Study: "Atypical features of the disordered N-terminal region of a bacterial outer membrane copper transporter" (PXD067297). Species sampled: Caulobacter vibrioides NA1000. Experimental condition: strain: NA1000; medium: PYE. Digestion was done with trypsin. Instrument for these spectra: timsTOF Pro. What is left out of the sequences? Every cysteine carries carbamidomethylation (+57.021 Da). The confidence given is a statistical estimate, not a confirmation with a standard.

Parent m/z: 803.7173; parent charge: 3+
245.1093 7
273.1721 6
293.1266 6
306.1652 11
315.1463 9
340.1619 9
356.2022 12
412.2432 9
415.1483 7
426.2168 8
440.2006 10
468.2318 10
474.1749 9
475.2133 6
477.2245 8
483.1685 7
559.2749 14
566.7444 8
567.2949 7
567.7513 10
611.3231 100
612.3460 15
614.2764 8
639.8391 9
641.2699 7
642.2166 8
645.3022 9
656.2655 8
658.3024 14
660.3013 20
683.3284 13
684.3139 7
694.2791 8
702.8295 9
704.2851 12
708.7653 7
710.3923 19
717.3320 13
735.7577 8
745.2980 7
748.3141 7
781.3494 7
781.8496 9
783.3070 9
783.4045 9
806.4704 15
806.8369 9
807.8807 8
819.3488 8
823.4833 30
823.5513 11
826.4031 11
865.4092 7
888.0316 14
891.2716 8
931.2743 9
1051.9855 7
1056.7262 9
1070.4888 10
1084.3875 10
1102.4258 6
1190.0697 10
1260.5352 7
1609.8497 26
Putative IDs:
1) NAQCAISVCGAQYYIVPNQPR (confidence 90%)
Chemical formula: C103H161N31O32S2
Calculated monoisotopic mass: 2408.1365 Da
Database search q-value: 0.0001
From protein: TonB-dependent receptor (CCNA_03227, A0A0H3CB54)
Species: Caulobacter vibrioides
Order taken from the database: N1-C4, A5-I6, S7-Q12, P17-R21
Ions assigned: 306.1652 y5²⁺, 340.1619 int(PNQ), 412.2432 y7²⁺, 474.1749 b4, 611.3231 y5, 641.2699 b6-NH3, 658.3024 b6, 710.3923 y6, 823.4833 y7, 1260.5352 b12